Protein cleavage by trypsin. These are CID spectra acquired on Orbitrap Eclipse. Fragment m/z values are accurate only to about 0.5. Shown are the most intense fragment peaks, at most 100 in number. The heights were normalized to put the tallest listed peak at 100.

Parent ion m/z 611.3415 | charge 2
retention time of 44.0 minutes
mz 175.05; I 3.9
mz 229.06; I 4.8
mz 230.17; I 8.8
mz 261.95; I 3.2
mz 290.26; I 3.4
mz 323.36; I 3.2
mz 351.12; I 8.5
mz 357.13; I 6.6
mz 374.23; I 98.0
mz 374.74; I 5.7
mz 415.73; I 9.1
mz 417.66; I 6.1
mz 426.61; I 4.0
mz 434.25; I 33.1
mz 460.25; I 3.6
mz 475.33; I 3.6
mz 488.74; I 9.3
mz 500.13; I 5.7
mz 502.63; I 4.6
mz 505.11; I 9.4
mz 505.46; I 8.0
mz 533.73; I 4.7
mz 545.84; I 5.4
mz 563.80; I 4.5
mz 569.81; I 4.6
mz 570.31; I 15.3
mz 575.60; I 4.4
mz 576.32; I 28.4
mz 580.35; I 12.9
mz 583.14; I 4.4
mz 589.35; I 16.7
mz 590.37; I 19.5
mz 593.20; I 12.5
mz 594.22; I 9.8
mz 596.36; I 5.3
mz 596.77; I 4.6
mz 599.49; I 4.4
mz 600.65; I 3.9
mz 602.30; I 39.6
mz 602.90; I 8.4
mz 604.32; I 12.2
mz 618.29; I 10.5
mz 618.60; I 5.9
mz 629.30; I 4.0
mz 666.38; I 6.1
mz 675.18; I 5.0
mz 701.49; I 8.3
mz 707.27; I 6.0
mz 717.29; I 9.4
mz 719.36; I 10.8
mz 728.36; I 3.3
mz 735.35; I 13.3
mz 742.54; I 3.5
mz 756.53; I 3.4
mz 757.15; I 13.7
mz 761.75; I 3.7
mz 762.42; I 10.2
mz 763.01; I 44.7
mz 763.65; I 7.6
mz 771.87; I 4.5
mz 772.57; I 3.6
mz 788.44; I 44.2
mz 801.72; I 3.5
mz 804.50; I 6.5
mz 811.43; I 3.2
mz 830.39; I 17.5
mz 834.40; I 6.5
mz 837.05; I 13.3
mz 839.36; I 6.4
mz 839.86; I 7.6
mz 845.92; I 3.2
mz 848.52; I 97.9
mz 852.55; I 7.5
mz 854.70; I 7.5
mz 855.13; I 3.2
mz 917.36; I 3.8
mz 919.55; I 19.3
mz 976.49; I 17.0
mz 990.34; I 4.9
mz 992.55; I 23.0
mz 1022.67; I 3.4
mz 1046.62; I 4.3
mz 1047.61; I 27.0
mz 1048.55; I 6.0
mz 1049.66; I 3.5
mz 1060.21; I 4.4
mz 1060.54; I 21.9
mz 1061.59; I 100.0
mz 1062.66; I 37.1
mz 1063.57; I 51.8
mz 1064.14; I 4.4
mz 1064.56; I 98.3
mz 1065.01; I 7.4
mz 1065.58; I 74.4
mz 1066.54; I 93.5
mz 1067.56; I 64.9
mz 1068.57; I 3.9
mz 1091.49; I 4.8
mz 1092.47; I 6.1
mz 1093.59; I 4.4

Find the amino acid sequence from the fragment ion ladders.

Charge 2+ and m/z 611.3415 put the neutral mass of the precursor at 1220.668 Da.

The y ladder begins at 19.018 (water plus a proton) and is read from the C-terminus:
y1 175.05: +156.03 = R
y? 374.23: +199.18 = maybe A + Q; order not shown
y? 604.32: +230.09 = maybe D + D, or E + T, or M + V; order not shown
y? 717.29: +112.97 = L/I
y? 788.44: +71.15 = A
Step from the final y ion to the whole peptide (MH+): 433.24 = E with the terminal +304.21

b series from the N-terminal end, starting value H+ (1.007):
b1 434.25: +433.24 = E with the terminal +304.21
b3 618.29: +184.04 = maybe A + L/I, or P + S; order not shown
b4 719.36: +101.07 = T
b5 848.52: +129.16 = E
b6 919.55: +71.03 = A
b7 976.49: +56.94 = G
b8 1047.61: +71.12 = A
From the last b ion to the whole peptide (MH+, less water): 156.06 = R

The matching peptide is [TMTpro]-EALTEAGAR; 1220.669 Da is its calculated mass. Telling L from I takes more than these masses.

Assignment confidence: very strong
Marked peaks: 175.05 (y1), 374.23 (y4), 434.25 (b1), 590.37 (a3), 602.30 (prec-18(2+)), 604.32 (y6), 618.29 (b3), 701.49 (b4-18), 717.29 (y7), 719.36 (b4), 788.44 (y8), 830.39 (b5-18), 848.52 (b5), 919.55 (b6), 976.49 (b7), 1047.61 (b8), 1048.55 (b8+i)